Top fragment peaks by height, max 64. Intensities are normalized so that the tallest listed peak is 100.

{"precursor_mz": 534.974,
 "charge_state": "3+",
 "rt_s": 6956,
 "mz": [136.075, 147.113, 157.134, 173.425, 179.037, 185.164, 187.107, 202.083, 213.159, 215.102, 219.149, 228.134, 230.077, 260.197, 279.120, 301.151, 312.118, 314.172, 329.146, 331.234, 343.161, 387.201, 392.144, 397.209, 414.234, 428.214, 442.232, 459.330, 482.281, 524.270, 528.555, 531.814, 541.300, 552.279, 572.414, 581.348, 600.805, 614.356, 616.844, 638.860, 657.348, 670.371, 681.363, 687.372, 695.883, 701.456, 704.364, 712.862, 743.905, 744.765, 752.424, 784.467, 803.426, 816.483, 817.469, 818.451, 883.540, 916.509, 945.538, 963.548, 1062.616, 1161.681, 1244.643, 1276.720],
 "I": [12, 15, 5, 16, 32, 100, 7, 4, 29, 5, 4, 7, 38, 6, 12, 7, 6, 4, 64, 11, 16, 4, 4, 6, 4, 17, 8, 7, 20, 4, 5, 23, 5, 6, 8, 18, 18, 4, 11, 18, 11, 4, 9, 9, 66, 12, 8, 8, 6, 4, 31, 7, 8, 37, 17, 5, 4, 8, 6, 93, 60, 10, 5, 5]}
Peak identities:
ion	m/z
y(1)	147.113
y(2)	260.197
y(3)	331.234
y(4)	459.330
y(5)	572.414
y(6)	701.456
y(7)	816.483
y(8)	963.548
y(8) 2+	482.281
y(9)	1062.616
y(9) 2+	531.814
y(10)	1161.681
y(10) 2+	581.348
y(11)	1276.720
y(11) 2+	638.860
y(12) 2+	695.883
y(13) 2+	752.424
b(2)	213.159
b(4)	442.232
b(5)	541.300
y(8)-H2O	945.538
y(12)-NH3 2+	687.372
y(13)-NH3 2+	743.905
b(5)-NH3	524.270
a(2)	185.164
a(4)	414.234
internal-DV-CO	187.107
internal-ND-CO	202.083
internal-DV	215.102
internal-LN	228.134
internal-ND	230.077
internal-DVV	314.172
internal-NDV	329.146
internal-LND	343.161
internal-FDE	392.144
internal-NDVV	428.214
Ranking:
#1 VLNDVVFDELKAIK | 0.99
Formula: C74H123N17O22
Calculated mass: 1601.9029 Da
Share of listed intensity explained: 76%
Cleavages seen: 13 of 13
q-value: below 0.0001
Measured neutral mass: 1601.900 Da
Order not shown by the fragments: none

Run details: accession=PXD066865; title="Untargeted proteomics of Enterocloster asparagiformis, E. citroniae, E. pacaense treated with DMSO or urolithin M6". Study of urolithin metabolism by gut Enterocloster species. Cultures of E. asparagiformis, E. citroniae and E. pacaense were treated with urolithin M6 or DMSO vehicle, and untargeted proteomics was used to find proteins induced by the urolithin, leading to a 10-hydroxy urolithin dehydroxylase operon (uxd). Conditions of this sample: material: cell lysate; treatment: vehicle (DMSO); time: 4 h. Digestion of the proteins employed trypsin. Source instrument: Orbitrap Fusion.